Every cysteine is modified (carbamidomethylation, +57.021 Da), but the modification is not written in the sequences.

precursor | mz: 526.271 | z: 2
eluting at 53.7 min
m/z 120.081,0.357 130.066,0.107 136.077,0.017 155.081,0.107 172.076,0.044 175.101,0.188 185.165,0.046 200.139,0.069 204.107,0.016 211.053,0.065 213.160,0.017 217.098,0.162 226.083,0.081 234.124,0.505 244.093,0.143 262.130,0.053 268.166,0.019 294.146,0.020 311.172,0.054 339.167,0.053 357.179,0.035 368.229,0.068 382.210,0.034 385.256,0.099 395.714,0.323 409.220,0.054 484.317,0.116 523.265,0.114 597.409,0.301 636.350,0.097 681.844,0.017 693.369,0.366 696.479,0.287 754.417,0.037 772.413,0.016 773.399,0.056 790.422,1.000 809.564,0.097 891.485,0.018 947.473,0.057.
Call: NFPGLNFSR
Chance of being right: 0.99
PTMs: none
Molecular formula: C48H70N14O13
Theoretical neutral mass: 1050.5247 Da
Protein match: Ubiquinone biosynthesis protein UbiU (ubiU, Q577A6)
Precursor neutral mass: 1050.527 Da
Order taken from the database: N1-F2, F7-R9
Peak assignments: y3 409.220, y4 523.265, y5 636.350, y6 693.369, y7 790.422, y7^2+ 395.714, y7-18 772.413, y7-17 773.399, a2 234.124, int PG 155.081, int PGL 268.166, int PGLN 382.210, imm(F) 120.081
Likely also present: ENIVLVPIR (2+), giving b2 244.093, b3 357.179, y3 385.256, y5 597.409, y6 696.479, y7 809.564

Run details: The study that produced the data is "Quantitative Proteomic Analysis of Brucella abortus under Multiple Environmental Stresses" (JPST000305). Sample from Brucella abortus. The sample: strain: 104-M; material: cells. Digested with trypsin. Source instrument: Q Exactive.